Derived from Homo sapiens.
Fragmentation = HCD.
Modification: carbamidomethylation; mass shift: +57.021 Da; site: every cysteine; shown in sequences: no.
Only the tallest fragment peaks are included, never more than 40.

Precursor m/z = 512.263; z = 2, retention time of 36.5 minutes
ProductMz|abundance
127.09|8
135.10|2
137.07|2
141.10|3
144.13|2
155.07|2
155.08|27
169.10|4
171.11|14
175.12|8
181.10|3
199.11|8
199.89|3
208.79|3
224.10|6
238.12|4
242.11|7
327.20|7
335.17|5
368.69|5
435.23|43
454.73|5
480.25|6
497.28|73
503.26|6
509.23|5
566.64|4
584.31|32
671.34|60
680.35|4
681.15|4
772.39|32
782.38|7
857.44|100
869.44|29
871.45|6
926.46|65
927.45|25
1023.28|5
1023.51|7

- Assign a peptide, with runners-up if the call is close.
  1) PGPTSSPGPAR | 99%

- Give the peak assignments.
  y5+ 497.28
y10+ 926.46
y7+ 671.34
y9++ 435.23
y8+ 772.39
y6+ 584.31
y9+ 869.44
b2+ 155.08
internal PT-CO 171.11
y1+ 175.12
internal PT 199.11
a2+ 127.09
prec+ 1023.51
internal SPG 242.11
y5-NH3+ 480.25
prec-H2O++ 503.26
internal SPG-H2O 224.10
y10-H2O++ 454.73
b4-H2O+ 335.17
internal PA 169.10
internal PT-H2O 181.10
internal PA-CO 141.10
b2-H2O+ 137.07

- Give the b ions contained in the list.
  b2.

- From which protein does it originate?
  Tetratricopeptide repeat protein 9B (TTC9B, Q8N6N2), residues 111 to 121.

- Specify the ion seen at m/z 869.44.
  m/z 869.44 is labelled y9+, which refers to the last 9 residues (PTSSPGPAR), charge 1+.